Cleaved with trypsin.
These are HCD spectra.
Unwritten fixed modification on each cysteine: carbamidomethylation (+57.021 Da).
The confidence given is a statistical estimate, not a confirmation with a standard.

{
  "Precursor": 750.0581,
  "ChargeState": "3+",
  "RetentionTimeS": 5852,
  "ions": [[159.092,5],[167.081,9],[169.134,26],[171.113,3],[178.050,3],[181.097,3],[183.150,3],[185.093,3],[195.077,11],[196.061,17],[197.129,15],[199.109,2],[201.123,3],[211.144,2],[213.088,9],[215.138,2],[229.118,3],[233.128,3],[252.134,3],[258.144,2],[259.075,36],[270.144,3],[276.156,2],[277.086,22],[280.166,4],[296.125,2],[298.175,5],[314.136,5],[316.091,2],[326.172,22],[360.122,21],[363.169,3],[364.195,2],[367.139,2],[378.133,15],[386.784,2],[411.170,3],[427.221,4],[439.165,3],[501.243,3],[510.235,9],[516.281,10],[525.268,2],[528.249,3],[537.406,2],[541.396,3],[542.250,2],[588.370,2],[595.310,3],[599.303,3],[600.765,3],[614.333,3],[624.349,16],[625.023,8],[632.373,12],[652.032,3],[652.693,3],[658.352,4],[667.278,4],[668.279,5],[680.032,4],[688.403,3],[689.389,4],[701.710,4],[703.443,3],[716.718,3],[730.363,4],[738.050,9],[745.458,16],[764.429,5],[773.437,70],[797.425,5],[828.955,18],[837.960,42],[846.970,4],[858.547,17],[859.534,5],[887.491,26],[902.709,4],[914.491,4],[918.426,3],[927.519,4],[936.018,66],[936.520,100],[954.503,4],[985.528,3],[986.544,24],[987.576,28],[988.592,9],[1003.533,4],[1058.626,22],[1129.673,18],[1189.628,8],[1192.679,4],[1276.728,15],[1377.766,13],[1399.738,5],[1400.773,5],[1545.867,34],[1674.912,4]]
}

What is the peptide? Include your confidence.
  EM[Oxidation]TPVEPATFAAELISRLEK (prob. 0.99)

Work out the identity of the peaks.
169.134 = internal-PV-CO, 171.113 = internal-TP-CO, 181.097 = internal-TP-H2O, 197.129 = internal-PV, 199.109 = internal-TP, 201.123 = internal-IS, 213.088 = b2-CH4SO, 229.118 = internal-VE, 252.134 = internal-PAT-H2O, 258.144 = y2-H2O, 259.075 = b2-H2O, 270.144 = internal-PAT, 276.156 = y2, 277.086 = b2, 280.166 = internal-TPV-H2O, 298.175 = internal-TPV, 314.136 = b3-CH4SO, 326.172 = internal-PVE, 360.122 = b3-H2O, 378.133 = b3, 427.221 = internal-TPVE, 595.310 = internal-PVEPAT, 624.349 = y17+++, 632.373 = y5, 689.389 = y12++, 745.458 = y6, 764.429 = y14-H2O++, 773.437 = y14++, 828.955 = y15-H2O++, 837.960 = y15++, 858.547 = y7, 887.491 = y16++, 936.018 = y17++, 936.520 = y17++ M+1, 986.544 = y18++, 987.576 = y8, 1058.626 = y9, 1129.673 = y10, 1276.728 = y11, 1377.766 = y12, 1545.867 = y14, 1674.912 = y15